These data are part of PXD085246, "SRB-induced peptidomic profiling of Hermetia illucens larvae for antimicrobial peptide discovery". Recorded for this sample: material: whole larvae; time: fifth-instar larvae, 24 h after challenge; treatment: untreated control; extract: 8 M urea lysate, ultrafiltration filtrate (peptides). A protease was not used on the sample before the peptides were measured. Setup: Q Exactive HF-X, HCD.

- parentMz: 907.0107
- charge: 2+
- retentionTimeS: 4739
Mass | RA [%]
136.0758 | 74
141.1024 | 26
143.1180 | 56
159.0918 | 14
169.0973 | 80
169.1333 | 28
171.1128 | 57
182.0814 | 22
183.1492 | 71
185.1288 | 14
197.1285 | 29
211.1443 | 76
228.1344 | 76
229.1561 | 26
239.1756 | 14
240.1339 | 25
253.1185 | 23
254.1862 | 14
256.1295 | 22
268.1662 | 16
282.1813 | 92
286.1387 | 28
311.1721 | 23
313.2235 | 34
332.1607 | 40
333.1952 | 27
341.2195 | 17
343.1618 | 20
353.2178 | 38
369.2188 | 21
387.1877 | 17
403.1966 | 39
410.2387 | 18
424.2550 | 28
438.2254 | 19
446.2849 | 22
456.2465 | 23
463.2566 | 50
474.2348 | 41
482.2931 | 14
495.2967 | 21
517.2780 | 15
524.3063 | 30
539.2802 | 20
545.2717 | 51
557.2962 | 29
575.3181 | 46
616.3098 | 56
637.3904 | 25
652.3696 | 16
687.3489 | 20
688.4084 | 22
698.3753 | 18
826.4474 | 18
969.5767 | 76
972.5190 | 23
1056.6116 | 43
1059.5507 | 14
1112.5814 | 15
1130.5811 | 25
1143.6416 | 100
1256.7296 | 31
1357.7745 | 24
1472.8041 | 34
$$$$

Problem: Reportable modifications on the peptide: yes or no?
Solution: No, there is none to report.

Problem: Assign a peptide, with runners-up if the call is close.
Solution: GLGLDTLSSPALIELWK
Estimated confidence: confident
Could also be: -

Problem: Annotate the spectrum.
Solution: 143.12 -> a2, 159.09 -> immonium W, 171.11 -> b2, 228.13 -> b3, 256.13 -> int(SPA), 282.18 -> int(PAL), 286.14 -> int(GLD), 313.22 -> a4, 333.20 -> y2, 341.22 -> b4, 343.16 -> int(SSPA), 387.19 -> int(GLDT), 456.25 -> b5, 524.31 -> int(PALIE), 539.28 -> b6-H2O, 557.30 -> b6, 575.32 -> y4, 637.39 -> int(PALIEL), 652.37 -> b7-H2O, 688.41 -> y5, 969.58 -> y8, 1056.61 -> y9, 1143.64 -> y10, 1256.73 -> y11, 1357.77 -> y12, 1472.80 -> y13

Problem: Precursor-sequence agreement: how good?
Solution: Theory gives m/z 907.0089; the error is then +2.0 ppm.